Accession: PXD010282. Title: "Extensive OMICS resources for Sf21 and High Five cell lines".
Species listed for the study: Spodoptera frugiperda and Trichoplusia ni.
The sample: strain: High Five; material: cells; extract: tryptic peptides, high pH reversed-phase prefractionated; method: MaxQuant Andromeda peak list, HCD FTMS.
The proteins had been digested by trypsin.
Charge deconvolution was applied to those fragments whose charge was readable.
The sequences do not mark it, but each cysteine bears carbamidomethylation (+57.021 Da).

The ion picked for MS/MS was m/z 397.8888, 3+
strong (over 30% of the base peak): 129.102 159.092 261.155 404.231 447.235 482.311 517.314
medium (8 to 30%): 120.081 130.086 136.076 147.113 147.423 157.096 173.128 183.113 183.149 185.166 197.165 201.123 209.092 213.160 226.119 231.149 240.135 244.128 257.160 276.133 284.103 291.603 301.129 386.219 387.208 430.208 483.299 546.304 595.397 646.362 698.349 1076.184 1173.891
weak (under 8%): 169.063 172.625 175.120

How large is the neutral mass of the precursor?
The neutral mass is 1190.645 Da, from (m/z − 1.00728) × 3.

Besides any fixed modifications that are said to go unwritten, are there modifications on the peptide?
No.

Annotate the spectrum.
[(147.113, "y1"), (261.155, "y2"), (447.235, "y3"), (546.304, "y4"), (257.160, "b2"), (404.231, "b3"), (517.314, "b4"), (646.362, "b5"), (129.102, "y1-H2O"), (130.086, "y1-NH3"), (244.128, "y2-NH3"), (430.208, "y3-NH3"), (240.135, "b2-NH3"), (120.081, "b2-H2O(2+)"), (386.219, "b3-H2O"), (276.133, "internal QF"), (301.129, "internal WN"), (159.092, "immonium W")]

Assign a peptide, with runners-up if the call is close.
KQFLEVWNK (prob. 99%)